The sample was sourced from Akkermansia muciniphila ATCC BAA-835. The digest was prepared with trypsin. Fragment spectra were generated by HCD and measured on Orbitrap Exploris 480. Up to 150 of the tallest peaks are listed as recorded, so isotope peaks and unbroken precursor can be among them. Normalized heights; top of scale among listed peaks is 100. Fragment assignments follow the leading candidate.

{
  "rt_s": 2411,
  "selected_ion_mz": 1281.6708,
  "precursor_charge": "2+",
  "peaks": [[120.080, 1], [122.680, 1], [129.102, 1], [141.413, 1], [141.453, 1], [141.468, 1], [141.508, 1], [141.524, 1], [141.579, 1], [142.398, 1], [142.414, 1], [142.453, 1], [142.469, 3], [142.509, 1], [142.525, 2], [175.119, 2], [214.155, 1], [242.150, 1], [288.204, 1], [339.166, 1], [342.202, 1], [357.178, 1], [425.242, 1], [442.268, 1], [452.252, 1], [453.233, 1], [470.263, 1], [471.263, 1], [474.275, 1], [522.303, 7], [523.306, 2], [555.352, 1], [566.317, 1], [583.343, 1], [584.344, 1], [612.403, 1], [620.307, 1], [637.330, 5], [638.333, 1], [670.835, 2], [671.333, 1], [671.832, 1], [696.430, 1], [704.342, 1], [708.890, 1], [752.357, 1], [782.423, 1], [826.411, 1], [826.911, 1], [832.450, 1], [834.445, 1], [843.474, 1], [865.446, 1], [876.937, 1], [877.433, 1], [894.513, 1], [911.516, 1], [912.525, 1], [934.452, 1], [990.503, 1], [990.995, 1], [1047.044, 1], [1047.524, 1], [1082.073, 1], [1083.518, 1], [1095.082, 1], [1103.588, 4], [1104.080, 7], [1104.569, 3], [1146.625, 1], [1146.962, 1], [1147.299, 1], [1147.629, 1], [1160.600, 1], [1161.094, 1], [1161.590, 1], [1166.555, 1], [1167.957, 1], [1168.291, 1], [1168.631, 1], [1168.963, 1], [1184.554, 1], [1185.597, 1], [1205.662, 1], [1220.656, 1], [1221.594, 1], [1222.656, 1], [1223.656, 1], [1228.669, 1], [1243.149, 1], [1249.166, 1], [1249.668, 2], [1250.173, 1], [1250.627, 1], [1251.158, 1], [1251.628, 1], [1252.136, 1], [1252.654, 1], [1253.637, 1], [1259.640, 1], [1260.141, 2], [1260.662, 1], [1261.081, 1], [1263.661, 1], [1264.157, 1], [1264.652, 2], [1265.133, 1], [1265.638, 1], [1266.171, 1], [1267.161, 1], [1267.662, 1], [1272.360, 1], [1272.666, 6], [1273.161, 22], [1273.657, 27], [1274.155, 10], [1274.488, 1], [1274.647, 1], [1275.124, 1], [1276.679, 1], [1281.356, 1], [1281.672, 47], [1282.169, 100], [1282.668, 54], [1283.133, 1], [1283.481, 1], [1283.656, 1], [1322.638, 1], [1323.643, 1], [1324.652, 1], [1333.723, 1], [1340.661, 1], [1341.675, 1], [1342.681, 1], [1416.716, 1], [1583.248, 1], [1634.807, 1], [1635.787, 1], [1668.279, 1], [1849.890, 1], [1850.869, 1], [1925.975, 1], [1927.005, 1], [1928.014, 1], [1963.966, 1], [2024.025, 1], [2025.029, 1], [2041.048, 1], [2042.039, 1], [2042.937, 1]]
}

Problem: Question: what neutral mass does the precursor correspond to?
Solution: From (m/z − 1.00728) × 2 we get 2561.327 Da.

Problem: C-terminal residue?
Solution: That is arginine (R).

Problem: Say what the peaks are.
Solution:
| m/z | ion |
|---|---|
| 120.080 | Imm-F |
| 175.119 | y1 |
| 214.155 | a2 |
| 242.150 | b2 |
| 288.204 | y2 |
| 339.166 | b3-H2O |
| 342.202 | int(IDL) |
| 357.178 | b3 |
| 442.268 | a4 |
| 452.252 | b4-H2O |
| 453.233 | b4-NH3 |
| 470.263 | b4 |
| 471.263 | b4+i |
| 522.303 | y4 |
| 523.306 | y4+i |
| 555.352 | a5 |
| 566.317 | b5-NH3 |
| 583.343 | b5 |
| 584.344 | b5+i |
| 620.307 | y5-NH3 |
| 637.330 | y5 |
| 638.333 | y5+i |
| 670.835 | y11^2 |
| 671.333 | y11^2+i |
| 671.832 | y11^2+2i |
| 696.430 | b6 |
| 752.357 | y6 |
| 826.411 | y14^2 |
| 826.911 | y14^2+i |
| 865.446 | y7 |
| 876.937 | y15^2 |
| 877.433 | y15^2+i |
| 911.516 | b8 |
| 912.525 | b8+i |
| 990.503 | y17^2 |
| 1047.044 | y18^2 |
| 1083.518 | y9 |
| 1095.082 | y19-NH3^2 |
| 1103.588 | y19^2 |
| 1166.555 | y10-H2O |
| 1184.554 | y10 |
| 1185.597 | b21-H2O^2 |
| 1205.662 | b11-NH3 |
| 1222.656 | b11 |
| 1223.656 | b11+i |
| 1272.666 | p-H2O^2 |
| 1273.161 | p-NH3^2 |
| 1273.657 | p-NH3^2+i |
| 1274.155 | p-NH3^2+2i |
| 1274.647 | p-NH3^2+3i |
| 1281.672 | p^2 |
| 1282.169 | p^2+i |
| 1282.668 | p^2+2i |
| 1322.638 | y11-H2O |
| 1323.643 | y11-NH3 |
| 1324.652 | y11-NH3+i |
| 1340.661 | y11 |
| 1341.675 | y11+i |
| 1342.681 | y11+2i |
| 1634.807 | y14-NH3 |
| 1849.890 | y16-NH3 |
| 1925.975 | b17 |
| 2024.025 | b18-NH3 |
| 2025.029 | b18-NH3+i |
| 2041.048 | b18 |
| 2042.039 | b18+i |

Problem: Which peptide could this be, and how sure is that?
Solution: {"QIDLIINTPVDRTSMIDDSFIR": 0.99}